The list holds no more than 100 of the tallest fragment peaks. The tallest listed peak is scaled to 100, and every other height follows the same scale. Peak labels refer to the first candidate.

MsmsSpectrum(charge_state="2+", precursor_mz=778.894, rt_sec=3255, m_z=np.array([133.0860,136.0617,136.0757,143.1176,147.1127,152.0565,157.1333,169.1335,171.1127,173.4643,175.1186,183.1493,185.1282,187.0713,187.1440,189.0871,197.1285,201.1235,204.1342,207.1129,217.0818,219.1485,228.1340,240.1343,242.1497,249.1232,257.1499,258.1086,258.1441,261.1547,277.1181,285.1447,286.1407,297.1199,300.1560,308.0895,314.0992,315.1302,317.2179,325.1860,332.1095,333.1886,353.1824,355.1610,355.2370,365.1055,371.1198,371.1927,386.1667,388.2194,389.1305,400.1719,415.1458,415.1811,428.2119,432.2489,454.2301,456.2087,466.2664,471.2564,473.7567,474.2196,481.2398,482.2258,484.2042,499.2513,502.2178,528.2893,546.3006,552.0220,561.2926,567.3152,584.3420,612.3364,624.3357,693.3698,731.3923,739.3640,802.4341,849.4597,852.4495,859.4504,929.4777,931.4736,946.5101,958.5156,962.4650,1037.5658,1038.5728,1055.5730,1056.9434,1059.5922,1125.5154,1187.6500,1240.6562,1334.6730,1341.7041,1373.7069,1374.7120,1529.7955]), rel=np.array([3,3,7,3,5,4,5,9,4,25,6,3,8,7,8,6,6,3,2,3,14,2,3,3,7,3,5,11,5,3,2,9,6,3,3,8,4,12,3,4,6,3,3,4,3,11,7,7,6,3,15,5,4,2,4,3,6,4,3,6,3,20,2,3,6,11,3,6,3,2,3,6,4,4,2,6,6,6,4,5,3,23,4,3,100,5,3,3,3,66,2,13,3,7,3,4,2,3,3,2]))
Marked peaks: 147.1127 = y1 +K | 204.1342 = y2 +G | 317.2179 = y3 +L | 432.2489 = y4 +D | 561.2926 = y5 +E | 731.3923 = y7 +GL | 802.4341 = y8 +A | 859.4504 = y9 +G | 958.5156 = y10 +V | 1055.5730 = y11 +P | 528.2893 = y11++ | 217.0818 = b2 +SE | 332.1095 = b3 +D | 389.1305 = b4 +G | 502.2178 = b5 +L | 1037.5658 = y11-H2O | 314.0992 = b3-H2O | 371.1198 = b4-H2O | 484.2042 = b5-H2O | 189.0871 = a2 | 474.2196 = a5 | 228.1340 = VGA internal | 242.1497 = AGL internal | 286.1407 = DGL internal | 300.1560 = GLE internal | 325.1860 = PVGA internal | 371.1927 = AGLE internal | 415.1811 = EDGL internal | 1038.5728 = y11-H2O 13C
Assignment: SEDGLPVGAGLEDLGK (near certain, 99%)
Modified residues: none
Chemical formula: C66H109N17O26
Calculated mass: 1555.7730 Da
Matched intensity: 35%
Bond coverage: 13 of 15
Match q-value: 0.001
Neutral mass: 1555.773 Da

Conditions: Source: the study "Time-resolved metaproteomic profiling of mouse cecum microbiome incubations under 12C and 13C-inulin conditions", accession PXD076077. Protein digestion was performed with trypsin. The peptide ions were fragmented by HCD; the mass spectrometer was Orbitrap Fusion.